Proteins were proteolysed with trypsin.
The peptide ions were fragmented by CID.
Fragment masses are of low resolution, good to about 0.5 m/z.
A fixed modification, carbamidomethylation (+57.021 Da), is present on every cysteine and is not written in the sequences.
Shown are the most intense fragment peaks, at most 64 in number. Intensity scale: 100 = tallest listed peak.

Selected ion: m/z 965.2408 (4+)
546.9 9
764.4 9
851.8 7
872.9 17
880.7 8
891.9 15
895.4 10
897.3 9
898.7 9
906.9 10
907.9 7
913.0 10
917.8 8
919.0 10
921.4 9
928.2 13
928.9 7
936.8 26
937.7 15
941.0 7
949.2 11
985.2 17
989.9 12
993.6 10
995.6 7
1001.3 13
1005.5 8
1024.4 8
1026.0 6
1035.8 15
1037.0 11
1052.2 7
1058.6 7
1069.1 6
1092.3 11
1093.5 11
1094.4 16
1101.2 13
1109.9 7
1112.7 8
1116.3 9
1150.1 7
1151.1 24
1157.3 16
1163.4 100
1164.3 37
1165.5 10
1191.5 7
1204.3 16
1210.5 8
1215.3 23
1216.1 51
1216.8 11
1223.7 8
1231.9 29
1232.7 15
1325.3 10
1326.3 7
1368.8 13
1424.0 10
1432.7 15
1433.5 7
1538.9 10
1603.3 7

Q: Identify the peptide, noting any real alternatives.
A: VLGTPSVQLVQSWYVQSLLDIMEFLDKDPEDHR
Match confidence: 99%

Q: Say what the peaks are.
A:
880.7 y14++
1101.2 y18++
1231.9 y20++
1325.3 y21++
1368.8 y22++
913.0 y22+++
1432.7 y23++
1538.9 y25++
1069.1 y26+++
1163.4 y29+++
1216.1 y31+++
895.4 b9+
764.4 b8-H2O+
993.6 y16++ or b18++

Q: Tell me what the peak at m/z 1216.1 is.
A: The identity of the m/z 1216.1 peak is y31+++: the last 31 residues (GTPSVQLVQSWYVQSLLDIMEFLDKDPEDHR), charge 3+.

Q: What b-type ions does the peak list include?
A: b9.

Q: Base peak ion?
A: The peak at m/z 1163.4 belongs to y29+++, i.e. the last 29 residues (PSVQLVQSWYVQSLLDIMEFLDKDPEDHR), charge 3+.

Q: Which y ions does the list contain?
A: y14, y18, y20, y21, y22, y23, y25, y26, y29 and y31.